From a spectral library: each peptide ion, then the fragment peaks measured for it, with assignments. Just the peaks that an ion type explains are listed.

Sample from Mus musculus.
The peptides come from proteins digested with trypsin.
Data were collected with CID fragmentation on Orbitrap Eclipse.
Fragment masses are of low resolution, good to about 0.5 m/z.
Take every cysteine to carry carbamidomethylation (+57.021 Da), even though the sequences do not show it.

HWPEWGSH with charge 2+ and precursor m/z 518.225
296.13 22 a2
324.09 69 b2
449.65 13 y7++
486.04 14 y4
509.18 24 parent-H2O++
550.21 7 b4
712.30 100 y6
880.31 10 b7
898.32 15 y7
Chance of being right: 0.95